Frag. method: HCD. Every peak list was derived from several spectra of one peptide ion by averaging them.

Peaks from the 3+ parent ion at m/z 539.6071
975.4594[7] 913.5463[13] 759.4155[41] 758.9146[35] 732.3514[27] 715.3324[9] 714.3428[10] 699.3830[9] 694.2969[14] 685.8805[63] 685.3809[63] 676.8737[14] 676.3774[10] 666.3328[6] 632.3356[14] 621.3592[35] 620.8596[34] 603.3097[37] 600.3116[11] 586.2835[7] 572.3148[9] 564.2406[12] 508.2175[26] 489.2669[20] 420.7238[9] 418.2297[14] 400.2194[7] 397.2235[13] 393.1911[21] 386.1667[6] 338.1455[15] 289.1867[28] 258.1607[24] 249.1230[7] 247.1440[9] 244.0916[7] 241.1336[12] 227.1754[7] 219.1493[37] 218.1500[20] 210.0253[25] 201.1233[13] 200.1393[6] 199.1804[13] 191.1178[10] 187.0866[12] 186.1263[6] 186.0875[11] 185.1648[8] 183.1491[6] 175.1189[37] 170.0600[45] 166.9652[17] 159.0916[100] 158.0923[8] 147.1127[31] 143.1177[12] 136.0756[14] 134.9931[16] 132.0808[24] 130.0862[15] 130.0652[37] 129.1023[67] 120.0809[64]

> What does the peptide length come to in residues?
14 residues in total.

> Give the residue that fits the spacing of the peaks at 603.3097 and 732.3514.
They sit 129.0417 apart, and that matches glutamate (E) (residue mass 129.0426).

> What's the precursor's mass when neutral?
Evaluating 3 × (m/z − 1.00728) gives 1615.799 Da.

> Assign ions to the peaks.
W immonium: 159.0916
y1-H2O: 129.1023
y6: 603.3097
y1: 147.1127
y3: 289.1867
y7: 732.3514
a2: 258.1607
y2: 218.1500
y5: 489.2669
y1-NH3: 130.0862
y4: 418.2297
b3-NH3: 397.2235
y2-NH3: 201.1233
y7-H2O: 714.3428
b6: 699.3830
y7-NH3: 715.3324
y9: 975.4594
y4-H2O: 400.2194
y6-NH3: 586.2835
NAEA internal: 386.1667
y2-H2O: 200.1393
y12^2+: 666.3328

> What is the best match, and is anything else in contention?
* WVKVEGWENAEAAK (99%)

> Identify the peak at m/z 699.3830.
m/z 699.3830 corresponds to b6, i.e. the first 6 residues (WVKVEG), charge 1+.